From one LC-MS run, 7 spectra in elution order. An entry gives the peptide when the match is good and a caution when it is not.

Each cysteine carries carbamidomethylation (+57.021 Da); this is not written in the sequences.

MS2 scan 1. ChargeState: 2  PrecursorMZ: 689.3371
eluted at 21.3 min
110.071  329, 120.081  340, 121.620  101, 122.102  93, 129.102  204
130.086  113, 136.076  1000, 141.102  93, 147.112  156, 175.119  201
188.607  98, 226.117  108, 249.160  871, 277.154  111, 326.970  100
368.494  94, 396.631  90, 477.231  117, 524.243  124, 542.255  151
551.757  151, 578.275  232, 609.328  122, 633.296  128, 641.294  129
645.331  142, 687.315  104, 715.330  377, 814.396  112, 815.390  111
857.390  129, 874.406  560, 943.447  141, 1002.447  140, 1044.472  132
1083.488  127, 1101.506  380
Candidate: LYGTEVHTDTNK
Confidence: confident, 99%
Not ruled out: -
Intensity explained: 59%
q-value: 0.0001
Observed mass: 1376.660 Da
Order not shown by the fragments: L1-Y2, G3-T4, D9-N11
Ions assigned:
110.071  329 = imm H, 120.081  340 = n/a, 121.620  101 = n/a, 122.102  93 = n/a, 129.102  204 = y1-H2O
130.086  113 = y1-NH3, 136.076  1000 = imm Y, 141.102  93 = n/a, 147.112  156 = y1, 175.119  201 = n/a
188.607  98 = n/a, 226.117  108 = n/a, 249.160  871 = a2, 277.154  111 = b2, 326.970  100 = n/a
368.494  94 = n/a, 396.631  90 = n/a, 477.231  117 = y4, 524.243  124 = n/a, 542.255  151 = y10-H2O++
551.757  151 = n/a, 578.275  232 = y5, 609.328  122 = n/a, 633.296  128 = n/a, 641.294  129 = n/a
645.331  142 = b6-H2O, 687.315  104 = n/a, 715.330  377 = y6, 814.396  112 = y7, 815.390  111 = n/a
857.390  129 = n/a, 874.406  560 = n/a, 943.447  141 = y8, 1002.447  140 = n/a, 1044.472  132 = n/a
1083.488  127 = y10-H2O, 1101.506  380 = y10

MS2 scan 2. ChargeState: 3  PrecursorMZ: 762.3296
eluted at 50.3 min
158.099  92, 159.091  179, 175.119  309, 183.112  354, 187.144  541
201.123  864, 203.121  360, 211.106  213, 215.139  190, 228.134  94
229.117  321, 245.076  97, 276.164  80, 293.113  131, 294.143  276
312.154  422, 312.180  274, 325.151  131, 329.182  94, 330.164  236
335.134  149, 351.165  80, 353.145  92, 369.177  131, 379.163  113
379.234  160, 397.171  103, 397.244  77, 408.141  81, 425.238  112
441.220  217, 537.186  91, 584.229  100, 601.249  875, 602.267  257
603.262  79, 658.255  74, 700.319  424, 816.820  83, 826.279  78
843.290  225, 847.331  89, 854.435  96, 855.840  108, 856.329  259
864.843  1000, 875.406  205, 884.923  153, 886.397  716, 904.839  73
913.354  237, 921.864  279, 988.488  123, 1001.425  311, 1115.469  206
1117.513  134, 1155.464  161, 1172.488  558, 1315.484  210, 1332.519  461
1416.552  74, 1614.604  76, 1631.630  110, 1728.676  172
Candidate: EVTINPD(-h2o)TTCGNDWVCEHR
Confidence: likely, 65%
Not ruled out: EVTINPDT(-h2o)TCGNDWVCEHR [unlikely, 15%]; EVTINPDTT(-h2o)CGNDWVCEHR [unlikely, 10%]
The peaks do not settle the modification site.
Observed mass: 2283.967 Da
Ions assigned, assuming the first:
158.099  92 = n/a, 159.091  179 = imm W, 175.119  309 = y1, 183.112  354 = n/a, 187.144  541 = int TI-CO
201.123  864 = a2, 203.121  360 = n/a, 211.106  213 = b2-H2O, 215.139  190 = int TI, 228.134  94 = int IN
229.117  321 = b2, 245.076  97 = n/a, 276.164  80 = n/a, 293.113  131 = n/a, 294.143  276 = n/a
312.154  422 = b3-H2O, 312.180  274 = y2, 325.151  131 = n/a, 329.182  94 = int TIN, 330.164  236 = b3
335.134  149 = n/a, 351.165  80 = n/a, 353.145  92 = n/a, 369.177  131 = n/a, 379.163  113 = n/a
379.234  160 = n/a, 397.171  103 = int PD(-h2o)TT, 397.244  77 = n/a, 408.141  81 = n/a, 425.238  112 = b4-H2O
441.220  217 = y3, 537.186  91 = n/a, 584.229  100 = y4-NH3, 601.249  875 = y4, 602.267  257 = n/a
603.262  79 = n/a, 658.255  74 = y10-NH3++, 700.319  424 = y5, 816.820  83 = n/a, 826.279  78 = n/a
843.290  225 = n/a, 847.331  89 = n/a, 854.435  96 = n/a, 855.840  108 = y14-H2O++, 856.329  259 = y14-NH3++
864.843  1000 = y14++, 875.406  205 = n/a, 884.923  153 = n/a, 886.397  716 = y6, 904.839  73 = n/a
913.354  237 = y15-NH3++, 921.864  279 = y15++, 988.488  123 = n/a, 1001.425  311 = y7, 1115.469  206 = y8
1117.513  134 = n/a, 1155.464  161 = y9-NH3, 1172.488  558 = y9, 1315.484  210 = y10-NH3, 1332.519  461 = y10
1416.552  74 = y11-NH3, 1614.604  76 = y13-NH3, 1631.630  110 = y13, 1728.676  172 = y14

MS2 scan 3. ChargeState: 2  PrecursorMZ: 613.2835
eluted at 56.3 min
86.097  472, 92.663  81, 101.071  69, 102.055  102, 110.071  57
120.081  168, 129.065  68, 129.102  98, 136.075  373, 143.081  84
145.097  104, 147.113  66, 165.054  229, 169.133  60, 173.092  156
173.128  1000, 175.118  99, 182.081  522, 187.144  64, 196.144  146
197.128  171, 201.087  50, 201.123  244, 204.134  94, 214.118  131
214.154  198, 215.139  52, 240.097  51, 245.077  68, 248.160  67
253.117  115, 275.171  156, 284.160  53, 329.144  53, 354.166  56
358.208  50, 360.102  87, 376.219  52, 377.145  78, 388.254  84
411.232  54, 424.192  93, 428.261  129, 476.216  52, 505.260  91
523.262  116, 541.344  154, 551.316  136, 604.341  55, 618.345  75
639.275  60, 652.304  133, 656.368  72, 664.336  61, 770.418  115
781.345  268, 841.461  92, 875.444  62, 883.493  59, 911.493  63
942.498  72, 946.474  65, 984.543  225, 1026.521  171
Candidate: GGVDDEVSLTAY
Confidence: likely, 80%
Not ruled out: anything else [unlikely, 20%]
Observed mass: 1224.552 Da
Ions assigned:
86.097  472 = imm L/I, 92.663  81 = n/a, 101.071  69 = n/a, 102.055  102 = imm E, 110.071  57 = n/a
120.081  168 = n/a, 129.065  68 = n/a, 129.102  98 = n/a, 136.075  373 = imm Y, 143.081  84 = n/a
145.097  104 = n/a, 147.113  66 = n/a, 165.054  229 = n/a, 169.133  60 = n/a, 173.092  156 = n/a
173.128  1000 = n/a, 175.118  99 = n/a, 182.081  522 = y1, 187.144  64 = n/a, 196.144  146 = n/a
197.128  171 = n/a, 201.087  50 = n/a, 201.123  244 = n/a, 204.134  94 = n/a, 214.118  131 = b3
214.154  198 = n/a, 215.139  52 = n/a, 240.097  51 = n/a, 245.077  68 = n/a, 248.160  67 = n/a
253.117  115 = y2, 275.171  156 = n/a, 284.160  53 = n/a, 329.144  53 = b4, 354.166  56 = y3
358.208  50 = n/a, 360.102  87 = int DDE, 376.219  52 = n/a, 377.145  78 = n/a, 388.254  84 = n/a
411.232  54 = n/a, 424.192  93 = n/a, 428.261  129 = n/a, 476.216  52 = n/a, 505.260  91 = n/a
523.262  116 = n/a, 541.344  154 = n/a, 551.316  136 = n/a, 604.341  55 = n/a, 618.345  75 = n/a
639.275  60 = n/a, 652.304  133 = n/a, 656.368  72 = n/a, 664.336  61 = n/a, 770.418  115 = n/a
781.345  268 = n/a, 841.461  92 = n/a, 875.444  62 = n/a, 883.493  59 = n/a, 911.493  63 = n/a
942.498  72 = n/a, 946.474  65 = n/a, 984.543  225 = n/a, 1026.521  171 = n/a

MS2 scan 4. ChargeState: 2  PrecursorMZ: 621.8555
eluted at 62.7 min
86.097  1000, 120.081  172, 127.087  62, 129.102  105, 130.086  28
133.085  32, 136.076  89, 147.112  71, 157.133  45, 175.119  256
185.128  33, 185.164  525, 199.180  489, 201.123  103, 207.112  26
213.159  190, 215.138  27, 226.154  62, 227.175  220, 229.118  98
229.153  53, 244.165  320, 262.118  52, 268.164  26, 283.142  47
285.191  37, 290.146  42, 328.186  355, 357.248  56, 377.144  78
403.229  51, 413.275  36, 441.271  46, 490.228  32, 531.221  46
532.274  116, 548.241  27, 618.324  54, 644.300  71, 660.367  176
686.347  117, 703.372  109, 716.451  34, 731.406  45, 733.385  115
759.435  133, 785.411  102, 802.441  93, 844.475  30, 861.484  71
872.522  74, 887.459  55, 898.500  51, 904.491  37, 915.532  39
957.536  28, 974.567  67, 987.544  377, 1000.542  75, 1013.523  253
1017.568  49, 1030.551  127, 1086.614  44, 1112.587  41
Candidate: IVDLVK(carb)ELDR
Confidence: probable, 90%
Not ruled out: -
Intensity explained: 50%
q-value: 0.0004
Observed mass: 1241.696 Da
Order not shown by the fragments: I1-V2
Ions assigned:
86.097  1000 = imm L/I, 120.081  172 = n/a, 127.087  62 = n/a, 129.102  105 = n/a, 130.086  28 = n/a
133.085  32 = n/a, 136.076  89 = n/a, 147.112  71 = n/a, 157.133  45 = n/a, 175.119  256 = y1
185.128  33 = n/a, 185.164  525 = a2, 199.180  489 = n/a, 201.123  103 = int DL-CO, 207.112  26 = n/a
213.159  190 = b2, 215.138  27 = n/a, 226.154  62 = n/a, 227.175  220 = n/a, 229.118  98 = int DL
229.153  53 = n/a, 244.165  320 = n/a, 262.118  52 = n/a, 268.164  26 = n/a, 283.142  47 = n/a
285.191  37 = n/a, 290.146  42 = y2, 328.186  355 = b3, 357.248  56 = n/a, 377.144  78 = n/a
403.229  51 = y3, 413.275  36 = a4, 441.271  46 = b4, 490.228  32 = n/a, 531.221  46 = n/a
532.274  116 = y4, 548.241  27 = n/a, 618.324  54 = n/a, 644.300  71 = n/a, 660.367  176 = n/a
686.347  117 = y5-NH3, 703.372  109 = y5, 716.451  34 = n/a, 731.406  45 = n/a, 733.385  115 = n/a
759.435  133 = n/a, 785.411  102 = y6-NH3, 802.441  93 = y6, 844.475  30 = n/a, 861.484  71 = n/a
872.522  74 = n/a, 887.459  55 = n/a, 898.500  51 = y7-NH3, 904.491  37 = n/a, 915.532  39 = y7
957.536  28 = n/a, 974.567  67 = n/a, 987.544  377 = n/a, 1000.542  75 = n/a, 1013.523  253 = y8-NH3
1017.568  49 = n/a, 1030.551  127 = y8, 1086.614  44 = n/a, 1112.587  41 = y9-NH3

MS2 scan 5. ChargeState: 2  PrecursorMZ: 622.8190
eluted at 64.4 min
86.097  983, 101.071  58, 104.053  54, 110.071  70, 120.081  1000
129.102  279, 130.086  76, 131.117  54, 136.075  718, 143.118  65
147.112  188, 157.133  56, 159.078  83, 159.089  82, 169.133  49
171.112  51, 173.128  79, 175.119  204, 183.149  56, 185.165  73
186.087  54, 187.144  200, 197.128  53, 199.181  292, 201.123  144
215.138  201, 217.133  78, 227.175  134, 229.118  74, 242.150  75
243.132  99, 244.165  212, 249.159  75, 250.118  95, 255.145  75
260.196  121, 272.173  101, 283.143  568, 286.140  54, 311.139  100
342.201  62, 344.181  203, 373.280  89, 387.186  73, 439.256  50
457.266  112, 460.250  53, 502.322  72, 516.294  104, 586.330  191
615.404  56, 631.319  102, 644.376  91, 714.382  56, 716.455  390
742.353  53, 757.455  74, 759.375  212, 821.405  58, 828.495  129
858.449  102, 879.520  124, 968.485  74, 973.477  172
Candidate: TGLDVQDMLPR
Confidence: confident, 99%
Not ruled out: -
Intensity explained: 27%
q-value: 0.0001
Observed mass: 1243.623 Da
Order not shown by the fragments: T1-G2, L3-D4, M8-L9
Ions assigned:
86.097  983 = imm L/I, 101.071  58 = imm Q, 104.053  54 = imm M, 110.071  70 = n/a, 120.081  1000 = n/a
129.102  279 = n/a, 130.086  76 = n/a, 131.117  54 = n/a, 136.075  718 = n/a, 143.118  65 = n/a
147.112  188 = n/a, 157.133  56 = n/a, 159.078  83 = b2, 159.089  82 = n/a, 169.133  49 = n/a
171.112  51 = n/a, 173.128  79 = n/a, 175.119  204 = y1, 183.149  56 = n/a, 185.165  73 = n/a
186.087  54 = n/a, 187.144  200 = n/a, 197.128  53 = n/a, 199.181  292 = n/a, 201.123  144 = n/a
215.138  201 = n/a, 217.133  78 = n/a, 227.175  134 = n/a, 229.118  74 = n/a, 242.150  75 = n/a
243.132  99 = n/a, 244.165  212 = a3, 249.159  75 = n/a, 250.118  95 = n/a, 255.145  75 = y2-NH3
260.196  121 = n/a, 272.173  101 = y2, 283.143  568 = n/a, 286.140  54 = int GLD, 311.139  100 = n/a
342.201  62 = n/a, 344.181  203 = n/a, 373.280  89 = n/a, 387.186  73 = b4, 439.256  50 = n/a
457.266  112 = n/a, 460.250  53 = n/a, 502.322  72 = n/a, 516.294  104 = y4, 586.330  191 = n/a
615.404  56 = n/a, 631.319  102 = y5, 644.376  91 = n/a, 714.382  56 = n/a, 716.455  390 = n/a
742.353  53 = y6-NH3, 757.455  74 = n/a, 759.375  212 = y6, 821.405  58 = n/a, 828.495  129 = n/a
858.449  102 = y7, 879.520  124 = n/a, 968.485  74 = n/a, 973.477  172 = b9

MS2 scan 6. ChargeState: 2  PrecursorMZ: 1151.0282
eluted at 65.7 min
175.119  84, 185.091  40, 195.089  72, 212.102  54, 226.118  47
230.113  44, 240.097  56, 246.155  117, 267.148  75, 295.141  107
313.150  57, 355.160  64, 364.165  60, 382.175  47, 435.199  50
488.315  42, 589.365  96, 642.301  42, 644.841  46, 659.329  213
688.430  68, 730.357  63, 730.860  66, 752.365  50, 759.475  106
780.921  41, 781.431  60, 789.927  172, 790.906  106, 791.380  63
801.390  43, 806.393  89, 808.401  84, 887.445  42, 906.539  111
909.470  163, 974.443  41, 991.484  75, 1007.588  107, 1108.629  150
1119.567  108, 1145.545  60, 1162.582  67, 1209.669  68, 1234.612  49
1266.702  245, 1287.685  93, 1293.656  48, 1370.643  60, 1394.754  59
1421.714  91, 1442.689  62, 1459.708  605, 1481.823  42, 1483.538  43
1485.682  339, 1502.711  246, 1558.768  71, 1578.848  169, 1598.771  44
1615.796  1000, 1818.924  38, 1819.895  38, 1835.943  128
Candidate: not identified
Observed mass: 2300.042 Da

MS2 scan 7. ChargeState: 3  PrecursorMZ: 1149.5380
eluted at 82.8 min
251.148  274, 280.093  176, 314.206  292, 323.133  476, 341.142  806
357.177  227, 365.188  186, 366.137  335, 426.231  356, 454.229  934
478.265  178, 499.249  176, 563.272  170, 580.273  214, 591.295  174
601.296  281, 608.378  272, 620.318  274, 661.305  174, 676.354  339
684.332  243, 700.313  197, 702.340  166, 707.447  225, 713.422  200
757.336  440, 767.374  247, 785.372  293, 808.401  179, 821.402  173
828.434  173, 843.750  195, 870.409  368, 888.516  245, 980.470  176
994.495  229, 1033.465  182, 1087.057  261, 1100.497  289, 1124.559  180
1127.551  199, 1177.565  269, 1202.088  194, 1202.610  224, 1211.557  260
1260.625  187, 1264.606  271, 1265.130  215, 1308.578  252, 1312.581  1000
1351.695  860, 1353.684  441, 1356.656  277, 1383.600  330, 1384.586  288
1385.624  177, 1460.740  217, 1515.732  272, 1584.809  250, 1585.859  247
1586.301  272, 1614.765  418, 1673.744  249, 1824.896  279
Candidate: SLLFM(ox)QWGQIVDHDLDFAPDTELGSSEYSK picked at isotope +2
Confidence: possible, 55%
Not ruled out: anything else [possible, 45%]
Observed mass: 3445.592 Da (M+2 peak)
Ions assigned:
251.148  274 = n/a, 280.093  176 = n/a, 314.206  292 = b3, 323.133  476 = n/a, 341.142  806 = n/a
357.177  227 = n/a, 365.188  186 = n/a, 366.137  335 = n/a, 426.231  356 = n/a, 454.229  934 = n/a
478.265  178 = n/a, 499.249  176 = n/a, 563.272  170 = n/a, 580.273  214 = n/a, 591.295  174 = n/a
601.296  281 = n/a, 608.378  272 = n/a, 620.318  274 = n/a, 661.305  174 = n/a, 676.354  339 = n/a
684.332  243 = n/a, 700.313  197 = y6, 702.340  166 = n/a, 707.447  225 = n/a, 713.422  200 = n/a
757.336  440 = y7, 767.374  247 = n/a, 785.372  293 = n/a, 808.401  179 = n/a, 821.402  173 = n/a
828.434  173 = n/a, 843.750  195 = n/a, 870.409  368 = y8, 888.516  245 = n/a, 980.470  176 = n/a
994.495  229 = n/a, 1033.465  182 = n/a, 1087.057  261 = n/a, 1100.497  289 = y10, 1124.559  180 = n/a
1127.551  199 = n/a, 1177.565  269 = n/a, 1202.088  194 = n/a, 1202.610  224 = b10-H2O, 1211.557  260 = n/a
1260.625  187 = n/a, 1264.606  271 = n/a, 1265.130  215 = n/a, 1308.578  252 = n/a, 1312.581  1000 = y12
1351.695  860 = n/a, 1353.684  441 = n/a, 1356.656  277 = n/a, 1383.600  330 = y13, 1384.586  288 = n/a
1385.624  177 = n/a, 1460.740  217 = n/a, 1515.732  272 = n/a, 1584.809  250 = n/a, 1585.859  247 = n/a
1586.301  272 = n/a, 1614.765  418 = n/a, 1673.744  249 = n/a, 1824.896  279 = n/a

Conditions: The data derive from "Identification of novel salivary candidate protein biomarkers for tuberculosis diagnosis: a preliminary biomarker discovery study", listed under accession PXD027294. The sample was prepared from Homo sapiens. Saliva from people presenting with symptoms suggestive of tuberculosis was profiled by label-free shotgun proteomics to find candidate diagnostic protein biomarkers. Eleven confirmed TB cases were age-matched with eleven patients with other respiratory diseases, and pooled TB and non-TB samples were also run. The sample: material: saliva. The protease here was trypsin. Instrument: Q Exactive, HCD.